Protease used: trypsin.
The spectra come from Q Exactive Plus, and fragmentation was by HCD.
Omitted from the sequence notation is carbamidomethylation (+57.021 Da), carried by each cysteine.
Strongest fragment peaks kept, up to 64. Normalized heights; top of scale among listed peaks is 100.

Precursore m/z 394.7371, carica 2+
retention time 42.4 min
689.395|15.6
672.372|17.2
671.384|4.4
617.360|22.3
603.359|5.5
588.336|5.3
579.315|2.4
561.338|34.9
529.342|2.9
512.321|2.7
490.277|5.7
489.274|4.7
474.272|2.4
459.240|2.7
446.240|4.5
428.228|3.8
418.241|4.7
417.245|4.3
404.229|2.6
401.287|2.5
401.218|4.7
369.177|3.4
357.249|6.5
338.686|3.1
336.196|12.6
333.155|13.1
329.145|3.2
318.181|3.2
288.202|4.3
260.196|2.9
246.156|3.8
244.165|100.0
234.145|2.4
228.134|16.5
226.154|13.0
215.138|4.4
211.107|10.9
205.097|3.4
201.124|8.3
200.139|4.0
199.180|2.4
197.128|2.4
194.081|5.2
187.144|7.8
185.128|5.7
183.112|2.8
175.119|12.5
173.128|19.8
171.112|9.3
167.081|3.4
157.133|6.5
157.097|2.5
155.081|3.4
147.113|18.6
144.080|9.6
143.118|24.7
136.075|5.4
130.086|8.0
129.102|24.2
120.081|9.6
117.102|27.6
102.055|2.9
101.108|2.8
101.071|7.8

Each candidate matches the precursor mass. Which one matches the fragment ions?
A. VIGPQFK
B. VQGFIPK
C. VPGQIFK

VQGFIPK, option B.

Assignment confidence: firm
Ion assignments: [(101.071, "imm Q"), (101.108, "imm K"), (120.081, "imm F"), (129.102, "y1-H2O"), (130.086, "y1-NH3"), (147.113, "y1"), (200.139, "a2"), (205.097, "GF internal"), (211.107, "b2-NH3"), (226.154, "y2-H2O"), (228.134, "b2"), (244.165, "y2"), (318.181, "GFI internal"), (333.155, "QGF internal"), (357.249, "y3"), (446.240, "QGFI internal"), (561.338, "y5"), (672.372, "y6-NH3"), (689.395, "y6")]